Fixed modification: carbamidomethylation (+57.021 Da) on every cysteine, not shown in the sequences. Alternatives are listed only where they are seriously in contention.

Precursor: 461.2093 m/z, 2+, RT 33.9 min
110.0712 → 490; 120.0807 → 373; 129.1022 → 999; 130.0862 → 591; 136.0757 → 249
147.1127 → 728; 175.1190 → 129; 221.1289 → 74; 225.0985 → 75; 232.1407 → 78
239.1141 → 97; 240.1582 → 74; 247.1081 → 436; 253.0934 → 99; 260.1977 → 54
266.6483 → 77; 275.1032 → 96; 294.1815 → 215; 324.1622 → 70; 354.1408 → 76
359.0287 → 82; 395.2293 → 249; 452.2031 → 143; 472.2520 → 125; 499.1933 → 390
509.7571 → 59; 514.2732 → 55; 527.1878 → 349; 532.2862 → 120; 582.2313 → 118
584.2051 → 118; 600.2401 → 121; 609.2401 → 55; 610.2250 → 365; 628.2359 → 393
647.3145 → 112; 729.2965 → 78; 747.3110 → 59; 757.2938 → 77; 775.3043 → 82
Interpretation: (pyro)-QYDHTFK - very high, 99%
Formula: C43H56N10O13
Share of listed intensity explained: 87%
Bond coverage: 5 of 6
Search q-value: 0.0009
Neutral mass: 920.404 Da
Stretches of unproven order: Q1-Y2
Ions assigned: Imm-H (110.0712), Imm-F (120.0807), y1-H2O (129.1022), y1-NH3 (130.0862), Imm-Y (136.0757), y1 (147.1127), int. DH-CO (225.0985), int. HT (239.1141), a2 (247.1081), int. DH (253.0934), y4²⁺ (266.6483), b2 (275.1032), y2 (294.1815), y5²⁺ (324.1622), int. DHT (354.1408), y3 (395.2293), prec-H2O²⁺ (452.2031), a4 (499.1933), y4-H2O (514.2732), b4 (527.1878), y4 (532.2862), a5 (600.2401), b5-H2O (610.2250), b5 (628.2359), y5 (647.3145), a6 (747.3110), b6-H2O (757.2938), b6 (775.3043)

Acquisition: The enzyme used for digestion was trypsin. Which instrument and fragmentation? Orbitrap Exploris 480 and HCD.